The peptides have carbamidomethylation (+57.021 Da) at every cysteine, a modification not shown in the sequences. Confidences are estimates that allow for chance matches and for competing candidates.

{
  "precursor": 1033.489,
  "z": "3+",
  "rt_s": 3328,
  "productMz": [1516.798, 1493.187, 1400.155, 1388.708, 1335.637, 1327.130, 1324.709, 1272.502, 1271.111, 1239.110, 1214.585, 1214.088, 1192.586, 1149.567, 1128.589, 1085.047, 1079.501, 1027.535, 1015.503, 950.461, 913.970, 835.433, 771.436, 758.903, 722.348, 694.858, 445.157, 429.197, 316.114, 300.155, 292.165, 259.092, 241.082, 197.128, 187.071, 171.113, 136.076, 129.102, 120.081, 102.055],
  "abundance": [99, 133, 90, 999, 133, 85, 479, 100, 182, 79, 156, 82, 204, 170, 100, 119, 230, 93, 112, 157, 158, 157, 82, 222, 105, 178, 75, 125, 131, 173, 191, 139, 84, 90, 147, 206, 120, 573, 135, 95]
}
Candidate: IGEEENEEDQVFYKPVIEDLSM[+15.9949]ELAR (secure)
PTMs: oxidation on M22
Intensity explained: 90%
Bonds covered: 17 of 25
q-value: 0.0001
Taxon: Homo sapiens
Order not fixed by the main ion series: Q10-V11, F12-Y13, P15-V16, S21-R26
Explained peaks: 102.055 E immonium, 120.081 F immonium, 136.076 Y immonium, 171.113 b2, 187.071 int. GE, 197.128 int. PV, 241.082 int. EE-H2O, 259.092 int. EE, 292.165 int. YK, 300.155 b3, 316.114 int. GEE, 429.197 b4, 445.157 int. GEEE, 694.858 y12++, 722.348 y6, 758.903 y13++, 771.436 y7-CH4SO, 835.433 y7, 913.970 y15++, 950.461 y8, 1015.503 y9-CH4SO, 1027.535 y17++, 1079.501 y9, 1085.047 y18++, 1128.589 y10-CH4SO, 1149.567 y19++, 1192.586 y10, 1214.088 y20++, 1214.585 y20++ isotope, 1239.110 y21-CH4SO++, 1271.111 y21++, 1324.709 y12-CH4SO, 1327.130 y22-NH3++, 1335.637 y22++, 1388.708 y12, 1400.155 y23++, 1493.187 y25++, 1516.798 y13

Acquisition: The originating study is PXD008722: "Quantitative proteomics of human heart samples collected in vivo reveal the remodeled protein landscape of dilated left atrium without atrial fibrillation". Sample species: Homo sapiens. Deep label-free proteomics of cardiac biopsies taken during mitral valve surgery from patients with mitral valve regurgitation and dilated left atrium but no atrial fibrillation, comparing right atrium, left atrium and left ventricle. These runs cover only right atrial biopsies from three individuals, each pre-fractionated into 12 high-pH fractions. Cleavage enzyme: trypsin. The instrument was Q Exactive, and the fragmentation method was HCD.